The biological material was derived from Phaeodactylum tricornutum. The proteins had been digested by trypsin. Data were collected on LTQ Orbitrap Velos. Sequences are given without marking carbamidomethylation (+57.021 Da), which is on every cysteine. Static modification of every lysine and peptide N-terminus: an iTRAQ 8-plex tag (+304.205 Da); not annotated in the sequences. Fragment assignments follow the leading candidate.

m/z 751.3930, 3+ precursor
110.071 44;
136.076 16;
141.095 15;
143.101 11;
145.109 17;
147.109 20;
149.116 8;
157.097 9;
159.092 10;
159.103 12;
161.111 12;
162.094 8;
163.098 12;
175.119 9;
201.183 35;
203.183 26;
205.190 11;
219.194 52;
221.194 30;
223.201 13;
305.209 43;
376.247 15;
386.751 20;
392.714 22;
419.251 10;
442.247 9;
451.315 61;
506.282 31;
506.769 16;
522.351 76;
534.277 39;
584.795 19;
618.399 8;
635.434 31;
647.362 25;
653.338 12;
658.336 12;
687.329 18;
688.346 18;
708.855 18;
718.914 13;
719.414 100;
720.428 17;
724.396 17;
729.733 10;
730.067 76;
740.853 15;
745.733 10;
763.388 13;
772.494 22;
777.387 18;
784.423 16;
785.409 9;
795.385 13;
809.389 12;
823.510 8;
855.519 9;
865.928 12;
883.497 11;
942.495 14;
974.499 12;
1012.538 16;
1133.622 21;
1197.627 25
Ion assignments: {"y1": 451.32, "y2": 522.35, "y3": 635.43, "y4": 772.49, "y4^2+": 386.75, "b1": 419.25, "b2": 534.28, "b3": 647.36, "b4": 784.42, "b4^2+": 392.71, "b5": 883.50, "b5^2+": 442.25, "b6": 1012.54, "b6^2+": 506.77, "b10^2+": 740.85, "b11^2+": 809.39, "b12^2+": 865.93, "y3-NH3": 618.40, "b8-H2O^2+": 584.80, "b9-H2O^2+": 658.34, "a2": 506.28, "p-CH4SO^3+": 730.07, "p-NH3^3+": 745.73, "Imm-H": 110.07, "intact tag": 305.21}
Sequence: NDIHVESSFM[Oxidation]HIAK, 0.90
Chemical formula: C85[13C]14H158N26[15N]2O29S | Calculated monoisotopic mass: 2251.1881 Da | Precursor error: -13.7 ppm | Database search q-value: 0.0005 | From protein: Ras-related protein Rab-1 (PTTT1_LOCUS31485, A0A8J9SAD2) | Location: 159-172 | Taxon: Phaeodactylum tricornutum | Observed mass: 2251.157 Da | Order not fixed by the main ion series: S7-M10